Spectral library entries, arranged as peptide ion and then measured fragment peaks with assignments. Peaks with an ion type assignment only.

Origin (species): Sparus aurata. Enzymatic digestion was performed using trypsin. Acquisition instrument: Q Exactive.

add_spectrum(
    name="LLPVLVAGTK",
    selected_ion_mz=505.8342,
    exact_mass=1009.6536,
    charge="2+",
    ions=[(70.066, 54, "immonium P"), (72.081, 42, "immonium V"), (74.060, 4, "immonium T"), (84.081, 12, "immonium K-NH3"), (86.097, 100, "immonium L/I"), (129.102, 17, "y(1)-H2O"), (130.086, 7, "y(1)-NH3"), (143.117, 5, "int VA-CO"), (147.112, 13, "y(1)"), (159.076, 2, "int GT"), (169.133, 35, "int PV-CO"), (171.112, 3, "int VA"), (185.164, 5, "int VL-CO"), (197.128, 23, "int PV"), (199.179, 34, "a(2)"), (213.158, 2, "int VL"), (227.174, 9, "b(2)"), (305.180, 4, "y(3)"), (310.211, 8, "int LPV"), (376.217, 9, "y(4)"), (392.748, 31, "y(8)++"), (409.279, 3, "int PVLV"), (475.286, 7, "y(5)"), (588.369, 29, "y(6)"), (687.436, 11, "y(7)"), (784.488, 19, "y(8)")]
)
Estimated probability: 99%